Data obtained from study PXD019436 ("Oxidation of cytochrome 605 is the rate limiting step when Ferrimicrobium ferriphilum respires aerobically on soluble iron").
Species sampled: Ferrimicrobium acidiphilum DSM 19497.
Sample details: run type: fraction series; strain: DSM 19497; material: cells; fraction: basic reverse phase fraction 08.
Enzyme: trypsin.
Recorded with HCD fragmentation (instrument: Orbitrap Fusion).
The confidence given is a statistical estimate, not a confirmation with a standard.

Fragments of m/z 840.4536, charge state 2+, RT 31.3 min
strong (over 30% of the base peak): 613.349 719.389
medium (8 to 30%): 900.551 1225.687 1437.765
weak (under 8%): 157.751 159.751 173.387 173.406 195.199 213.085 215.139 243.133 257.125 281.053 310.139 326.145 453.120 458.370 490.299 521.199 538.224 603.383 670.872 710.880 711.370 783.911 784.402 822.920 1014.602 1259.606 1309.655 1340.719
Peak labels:
- 719.389: y13++
- 613.349: y11++
- 900.551: y8+
- 1225.687: y11+
- 1437.765: y13+
- 603.383: y5+
- 243.133: b2+
- 1014.602: y9+
- 215.139: a2+
- 710.880: y13-NH3++
- 783.911: y14++
- 326.145: int(PNN)
- 213.085: int(PD)
- 490.299: y4+
- 538.224: int(PDPNN)
- 1340.719: y12+
- 310.139: int(PDP)
Ranking:
  IEPDPNNPTVLTTIR (confidence 99%)
Elemental formula: C73H122N20O25
Precursor error: +2.2 ppm
Matched intensity: 85%
Backbone bonds with an ion: 8 of 14
Measured neutral mass: 1678.893 Da